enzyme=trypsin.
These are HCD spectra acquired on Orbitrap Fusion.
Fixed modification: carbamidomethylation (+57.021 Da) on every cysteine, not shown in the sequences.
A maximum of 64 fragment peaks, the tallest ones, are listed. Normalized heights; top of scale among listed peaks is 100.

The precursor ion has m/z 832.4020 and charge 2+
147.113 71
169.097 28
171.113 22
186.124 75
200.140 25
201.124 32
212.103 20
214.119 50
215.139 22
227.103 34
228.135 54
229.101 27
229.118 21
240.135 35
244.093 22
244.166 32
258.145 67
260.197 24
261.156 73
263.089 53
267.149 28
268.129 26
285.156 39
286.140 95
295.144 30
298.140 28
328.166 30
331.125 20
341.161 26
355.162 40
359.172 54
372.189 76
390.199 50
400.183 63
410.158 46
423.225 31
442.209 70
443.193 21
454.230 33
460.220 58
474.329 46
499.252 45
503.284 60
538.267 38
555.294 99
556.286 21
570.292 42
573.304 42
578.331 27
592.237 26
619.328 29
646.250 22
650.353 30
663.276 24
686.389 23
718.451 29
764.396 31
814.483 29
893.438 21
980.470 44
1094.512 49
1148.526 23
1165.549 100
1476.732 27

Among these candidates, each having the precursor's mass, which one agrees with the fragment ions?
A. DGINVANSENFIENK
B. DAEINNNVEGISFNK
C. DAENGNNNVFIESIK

Result: A, DGINVANSENFIENK.

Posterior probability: 99%
Assignments: 147.113 y1+; 261.156 y2+; 390.199 y3+; 503.284 y4+; 650.353 y5+; 764.396 y6+; 893.438 y7+; 980.470 y8+; 1094.512 y9+; 1165.549 y10+; 286.140 b3+; 400.183 b4+; 499.252 b5+; 570.292 b6+; 372.189 y3-H2O+; 1148.526 y10-NH3+; 268.129 b3-H2O+; 258.145 a3+; 285.156 internal GIN; 331.125 internal NSE